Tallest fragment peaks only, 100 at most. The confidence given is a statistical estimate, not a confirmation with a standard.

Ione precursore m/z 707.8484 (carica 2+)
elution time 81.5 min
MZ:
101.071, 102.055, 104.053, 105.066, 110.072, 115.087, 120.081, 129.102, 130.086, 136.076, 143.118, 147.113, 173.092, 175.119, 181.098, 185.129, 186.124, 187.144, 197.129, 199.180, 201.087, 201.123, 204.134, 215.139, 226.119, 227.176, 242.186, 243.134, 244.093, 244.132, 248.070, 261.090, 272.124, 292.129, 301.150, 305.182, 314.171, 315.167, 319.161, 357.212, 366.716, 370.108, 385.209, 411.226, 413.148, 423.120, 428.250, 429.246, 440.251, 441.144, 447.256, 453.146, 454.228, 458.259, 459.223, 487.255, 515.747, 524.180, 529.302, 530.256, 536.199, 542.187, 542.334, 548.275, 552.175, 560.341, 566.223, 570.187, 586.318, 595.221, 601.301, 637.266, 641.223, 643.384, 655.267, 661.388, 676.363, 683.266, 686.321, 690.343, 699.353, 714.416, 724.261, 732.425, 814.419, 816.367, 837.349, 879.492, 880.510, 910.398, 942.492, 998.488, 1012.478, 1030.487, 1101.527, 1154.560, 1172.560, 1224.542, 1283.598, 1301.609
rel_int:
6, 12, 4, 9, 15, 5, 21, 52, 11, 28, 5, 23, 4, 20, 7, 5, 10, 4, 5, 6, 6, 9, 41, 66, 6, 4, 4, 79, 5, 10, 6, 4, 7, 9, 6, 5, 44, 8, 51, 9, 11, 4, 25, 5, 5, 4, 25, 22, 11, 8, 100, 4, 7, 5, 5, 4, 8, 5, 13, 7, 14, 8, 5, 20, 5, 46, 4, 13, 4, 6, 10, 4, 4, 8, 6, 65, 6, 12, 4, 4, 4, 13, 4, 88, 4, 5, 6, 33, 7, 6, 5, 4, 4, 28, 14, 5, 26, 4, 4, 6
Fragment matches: {"y1": 147.113, "y2": 204.134, "y3": 319.161, "y4": 447.256, "y5": 560.341, "y6": 661.388, "y7": 732.425, "y7²⁺": 366.716, "y8": 879.492, "y8²⁺": 440.251, "y9": 1030.487, "y9²⁺": 515.747, "y10": 1101.527, "y11": 1172.560, "y12": 1301.609, "b2": 243.134, "b3": 314.171, "b4": 385.209, "b5": 536.199, "b6": 683.266, "y1-H2O": 129.102, "y1-NH3": 130.086, "y2-H2O": 186.124, "y3-H2O": 301.150, "y4-H2O": 429.246, "y5-H2O": 542.334, "y7-H2O": 714.416, "y9-H2O": 1012.478, "y11-H2O": 1154.560, "y12-H2O": 1283.598, "b8-H2O": 837.349, "a2": 215.139, "a4": 357.212, "int. AT": 173.092, "int. EA": 201.087, "int. IK": 242.186, "int. EAA": 272.124, "int. AC[Trioxidation]F": 370.108, "int. EAAC[Trioxidation]": 423.120, "int. AAC[Trioxidation]F": 441.144, "int. TIKD": 458.259, "immonium E": 102.055, "immonium F": 120.081}
Sequence: IEAAC[Trioxidation]FATIKDGK [90%]
Chemical formula: C60H99N15O22S | Theoretical neutral mass: 1413.6810 Da | Mass error: +0.9 ppm | Backbone bonds with an ion: 12 of 12 | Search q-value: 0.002

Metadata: Origin (species): Mus musculus. Recorded for this sample: genotype: wild type; material: skeletal muscle; extract: integral membrane fraction (carbonate-extracted); time: adult. enzyme=trypsin.